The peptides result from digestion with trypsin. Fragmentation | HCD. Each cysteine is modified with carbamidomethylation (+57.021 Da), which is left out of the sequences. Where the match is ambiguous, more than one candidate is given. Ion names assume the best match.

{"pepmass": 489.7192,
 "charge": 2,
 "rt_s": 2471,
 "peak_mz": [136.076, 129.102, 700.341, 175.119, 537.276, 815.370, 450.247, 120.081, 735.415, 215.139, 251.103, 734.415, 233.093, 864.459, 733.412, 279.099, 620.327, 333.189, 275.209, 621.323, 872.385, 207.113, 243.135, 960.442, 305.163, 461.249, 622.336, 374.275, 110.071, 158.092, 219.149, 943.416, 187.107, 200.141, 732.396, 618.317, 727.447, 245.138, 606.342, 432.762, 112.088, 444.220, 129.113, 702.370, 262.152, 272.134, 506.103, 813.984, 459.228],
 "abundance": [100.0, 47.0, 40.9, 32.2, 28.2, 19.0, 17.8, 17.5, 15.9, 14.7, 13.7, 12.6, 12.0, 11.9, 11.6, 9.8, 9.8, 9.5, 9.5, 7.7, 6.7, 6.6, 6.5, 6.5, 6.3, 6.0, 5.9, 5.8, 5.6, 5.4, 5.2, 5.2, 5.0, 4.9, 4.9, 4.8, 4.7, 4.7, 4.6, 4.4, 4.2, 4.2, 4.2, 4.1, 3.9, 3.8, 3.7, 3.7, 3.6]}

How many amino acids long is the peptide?
Residue count: 8.

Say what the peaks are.
y1 = 175.119, y4 = 450.247, y5 = 537.276, y6 = 700.341, y7 = 815.370, b2 = 279.099, y1-NH3 = 158.092, y2-NH3 = 305.163, a2 = 251.103, Imm-R-NH3 = 112.088, Imm-F = 120.081, Imm-R = 129.113, Imm-Y = 136.076

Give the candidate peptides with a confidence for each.
YDYSGAFR 99%

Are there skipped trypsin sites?
None present.

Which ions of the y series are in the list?
y1, y4, y5, y6 and y7.